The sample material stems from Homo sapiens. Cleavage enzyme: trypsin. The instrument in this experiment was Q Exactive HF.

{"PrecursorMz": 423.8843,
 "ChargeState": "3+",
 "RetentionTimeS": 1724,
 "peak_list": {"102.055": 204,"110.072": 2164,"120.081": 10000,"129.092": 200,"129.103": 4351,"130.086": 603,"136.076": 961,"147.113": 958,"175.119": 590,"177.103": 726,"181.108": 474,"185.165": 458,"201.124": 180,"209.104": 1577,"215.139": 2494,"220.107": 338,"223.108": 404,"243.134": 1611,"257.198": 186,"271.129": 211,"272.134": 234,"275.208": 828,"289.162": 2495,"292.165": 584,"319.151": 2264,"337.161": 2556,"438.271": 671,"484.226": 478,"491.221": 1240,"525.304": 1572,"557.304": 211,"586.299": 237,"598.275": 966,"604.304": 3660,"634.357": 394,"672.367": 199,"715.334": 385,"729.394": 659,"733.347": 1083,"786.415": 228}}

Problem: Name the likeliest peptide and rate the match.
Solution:
#1 HAQFGGFSYKK (confidence 0.99)

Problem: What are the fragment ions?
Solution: 110.072 [immonium H], 120.081 [immonium F], 129.103 [y(1)-H2O+], 130.086 [y(1)-NH3+], 136.076 [immonium Y], 147.113 [y(1)+], 181.108 [a(2)+], 209.104 [b(2)+], 257.198 [y(2)-H2O+], 271.129 [b(5)++], 275.208 [y(2)+], 292.165 [YK internal], 319.151 [b(3)-H2O+], 337.161 [b(3)+], 438.271 [y(3)+], 484.226 [b(4)+], 525.304 [y(4)+], 598.275 [b(6)+], 672.367 [y(5)+], 729.394 [y(6)+], 786.415 [y(7)+]

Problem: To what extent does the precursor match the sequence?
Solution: The error is +0.7 ppm relative to the theoretical m/z of 423.8840.

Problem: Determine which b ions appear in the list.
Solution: b2, b3, b4, b5 and b6.